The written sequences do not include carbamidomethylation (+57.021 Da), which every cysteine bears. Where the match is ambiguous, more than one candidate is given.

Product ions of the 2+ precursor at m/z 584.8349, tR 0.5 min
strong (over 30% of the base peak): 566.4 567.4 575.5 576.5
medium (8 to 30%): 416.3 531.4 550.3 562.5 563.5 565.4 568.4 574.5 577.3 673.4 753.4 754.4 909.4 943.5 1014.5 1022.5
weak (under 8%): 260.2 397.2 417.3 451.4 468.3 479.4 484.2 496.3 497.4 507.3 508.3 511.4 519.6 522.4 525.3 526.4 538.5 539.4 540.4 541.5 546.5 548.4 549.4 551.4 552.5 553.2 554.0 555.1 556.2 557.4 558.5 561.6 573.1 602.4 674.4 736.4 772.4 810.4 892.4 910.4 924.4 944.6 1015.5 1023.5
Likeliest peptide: (+26)-KAGNVAADGVIK 0.75
Precursor neutral mass: 1167.655 Da
Ions assigned:
260.2  y2
397.2  b4
416.3  y4
417.3  y4+i
468.3  a5
479.4  b5-NH3
496.3  b5
531.4  y5
550.3  b6-NH3
567.4  b6
568.4  b6+i
575.5  precursor-H2O^2
602.4  y6
673.4  y7
674.4  y7+i
736.4  b8-NH3
753.4  b8
754.4  b8+i
772.4  y8
810.4  b9
892.4  b10-NH3
909.4  b10
910.4  b10+i
943.5  y10
944.6  y10+i
1014.5  y11
1015.5  y11+i
1022.5  b11
1023.5  b11+i

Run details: Cells pelleted and boiled in SDS buffer; SDS-PAGE with six gel slices per lane; TCEP reduction, iodoacetamide alkylation, trypsin digestion; label-free HPLC-ESI-MS/MS on an LTQ Orbitrap Velos Pro. Protein cleavage by trypsin. Measurements were performed with LTQ Orbitrap Velos as the instrument. MS2 resolution: low (0.5 m/z tolerance).